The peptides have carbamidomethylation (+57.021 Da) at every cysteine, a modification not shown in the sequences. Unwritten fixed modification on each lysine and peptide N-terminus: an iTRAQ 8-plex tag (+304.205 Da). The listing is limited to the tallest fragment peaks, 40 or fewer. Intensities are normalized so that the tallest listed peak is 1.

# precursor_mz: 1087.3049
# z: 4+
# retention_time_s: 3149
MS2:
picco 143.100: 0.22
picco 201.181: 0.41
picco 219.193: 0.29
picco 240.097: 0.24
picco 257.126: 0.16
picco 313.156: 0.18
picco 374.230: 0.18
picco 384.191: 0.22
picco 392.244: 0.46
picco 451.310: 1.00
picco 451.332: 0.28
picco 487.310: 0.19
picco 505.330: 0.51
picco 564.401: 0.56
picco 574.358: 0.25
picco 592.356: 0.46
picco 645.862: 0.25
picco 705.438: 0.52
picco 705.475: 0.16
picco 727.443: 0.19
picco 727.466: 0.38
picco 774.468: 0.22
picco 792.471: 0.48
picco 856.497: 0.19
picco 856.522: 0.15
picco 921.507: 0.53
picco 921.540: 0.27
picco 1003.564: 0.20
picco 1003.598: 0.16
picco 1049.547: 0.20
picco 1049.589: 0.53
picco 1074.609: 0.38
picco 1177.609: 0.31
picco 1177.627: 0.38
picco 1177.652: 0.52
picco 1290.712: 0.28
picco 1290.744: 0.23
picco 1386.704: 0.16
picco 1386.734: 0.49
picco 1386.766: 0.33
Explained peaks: 392.244: b1 | 451.310: y1 | 487.310: b2-H2O | 505.330: b2 | 564.401: y2 | 574.358: b3-H2O | 592.356: b3 | 705.438: b4 | 727.466: y3 | 774.468: b5-H2O | 792.471: b5 | 856.497: y4 | 921.507: b6 | 1003.564: y5 | 1049.589: b7 | 1074.609: y6 | 1177.627: b8 | 1290.712: b9 | 1386.766: y9
Best match: SISLSEQQLVDCAGAFNNYGCNGGLPSQAFEYIK
Probability: 90%
Mods: only the fixed ones
Chemical formula: C176[13C]14H293N49[15N]2O61S2
Error: +15.2 ppm
Bond coverage: 16 of 33

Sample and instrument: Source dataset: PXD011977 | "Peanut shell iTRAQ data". Material from Arachis hypogaea was analysed. Experimental condition: run type: fraction series; material: shell; extract: high-pH reversed-phase peptide fraction; itraq channels: mixed treatment conditions. The protein sample was treated with trypsin for digestion. The mass spectrometer used for acquisition was TripleTOF 5600.